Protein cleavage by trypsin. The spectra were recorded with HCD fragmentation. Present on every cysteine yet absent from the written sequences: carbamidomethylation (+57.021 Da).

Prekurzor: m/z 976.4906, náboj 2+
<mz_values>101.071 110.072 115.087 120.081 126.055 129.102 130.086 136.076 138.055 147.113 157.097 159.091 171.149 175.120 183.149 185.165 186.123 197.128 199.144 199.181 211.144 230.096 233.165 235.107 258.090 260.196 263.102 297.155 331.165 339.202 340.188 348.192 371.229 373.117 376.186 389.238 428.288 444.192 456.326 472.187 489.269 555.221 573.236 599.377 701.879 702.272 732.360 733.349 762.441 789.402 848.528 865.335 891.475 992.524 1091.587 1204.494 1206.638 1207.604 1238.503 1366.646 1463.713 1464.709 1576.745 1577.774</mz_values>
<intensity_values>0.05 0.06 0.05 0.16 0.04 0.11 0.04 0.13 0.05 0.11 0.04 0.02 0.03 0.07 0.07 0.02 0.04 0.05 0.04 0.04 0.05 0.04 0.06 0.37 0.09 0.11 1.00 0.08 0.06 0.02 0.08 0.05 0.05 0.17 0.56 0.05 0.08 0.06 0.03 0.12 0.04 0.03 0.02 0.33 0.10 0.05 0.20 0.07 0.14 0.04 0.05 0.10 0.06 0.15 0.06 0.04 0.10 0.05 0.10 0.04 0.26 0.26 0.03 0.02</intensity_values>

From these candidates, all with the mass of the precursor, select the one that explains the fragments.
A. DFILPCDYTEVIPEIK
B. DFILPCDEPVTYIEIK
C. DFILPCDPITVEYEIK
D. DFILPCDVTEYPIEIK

Answer: D (DFILPCDVTEYPIEIK).

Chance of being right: 99%
Ions assigned:
147.113  y1
260.196  y2
389.238  y3
599.377  y5
762.441  y6
891.475  y7
992.524  y8
1091.587  y9
1206.638  y10
1366.646  y11
1463.713  y12
732.360  y12^2
263.102  b2
376.186  b3
489.269  b4
129.102  y1-H2O
130.086  y1-NH3
371.229  y3-H2O
235.107  a2
348.192  a3
183.149  internal-LP-CO
211.144  internal-LP
230.096  internal-PC-CO
258.090  internal-PC
340.188  internal-PIE
373.117  internal-PCD
472.187  internal-PCDV
573.236  internal-PCDVT
702.272  internal-PCDVTE
120.081  imm F
136.076  imm Y
1464.709  y12 isotope